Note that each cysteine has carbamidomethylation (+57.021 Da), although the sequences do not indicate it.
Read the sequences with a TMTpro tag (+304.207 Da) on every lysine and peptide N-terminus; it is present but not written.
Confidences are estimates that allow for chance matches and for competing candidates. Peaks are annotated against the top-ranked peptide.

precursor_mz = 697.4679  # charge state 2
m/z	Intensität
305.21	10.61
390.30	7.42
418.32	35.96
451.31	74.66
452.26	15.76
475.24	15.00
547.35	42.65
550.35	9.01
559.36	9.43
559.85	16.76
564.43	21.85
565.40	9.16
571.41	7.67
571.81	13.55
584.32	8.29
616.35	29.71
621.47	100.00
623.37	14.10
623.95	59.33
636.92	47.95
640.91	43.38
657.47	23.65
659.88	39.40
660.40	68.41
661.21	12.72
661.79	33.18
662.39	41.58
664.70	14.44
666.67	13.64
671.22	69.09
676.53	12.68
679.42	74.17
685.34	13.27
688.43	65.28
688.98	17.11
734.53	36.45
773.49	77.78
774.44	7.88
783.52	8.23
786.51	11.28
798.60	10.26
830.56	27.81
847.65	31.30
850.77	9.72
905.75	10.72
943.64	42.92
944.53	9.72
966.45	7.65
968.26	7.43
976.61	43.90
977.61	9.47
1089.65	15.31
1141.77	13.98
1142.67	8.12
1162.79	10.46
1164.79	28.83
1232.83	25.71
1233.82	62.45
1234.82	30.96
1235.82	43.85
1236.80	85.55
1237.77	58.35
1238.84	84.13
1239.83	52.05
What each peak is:
ion	m/z
a1	390.30
b1	418.32
y1	451.31
y1 M+1	452.26
b2	547.35
y2	564.43
y2 M+1	565.40
y3	621.47
b3	660.40
b3 M+1	661.21
precursor-H2O 2+	688.43
y4	734.53
b4	773.49
b4 M+1	774.44
b5	830.56
y5	847.65
b6	943.64
b6 M+1	944.53
y6	976.61
y6 M+1	977.61
Candidate: LELIGLK (low); alternatively LELIGIK (low)
Observed mass: 1392.921 Da

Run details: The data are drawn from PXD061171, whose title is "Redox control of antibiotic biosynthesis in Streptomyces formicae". Derived from Streptomyces formicae. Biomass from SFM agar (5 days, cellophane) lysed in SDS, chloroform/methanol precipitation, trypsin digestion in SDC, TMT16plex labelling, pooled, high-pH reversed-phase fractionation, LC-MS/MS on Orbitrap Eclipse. Conditions of this sample: material: whole-cell biomass; medium: SFM agar; time: 5 days growth. Proteins were digested with trypsin. Instrument: Orbitrap Eclipse (fragmentation by CID). The fragment scans are low resolution (about ±0.5 m/z).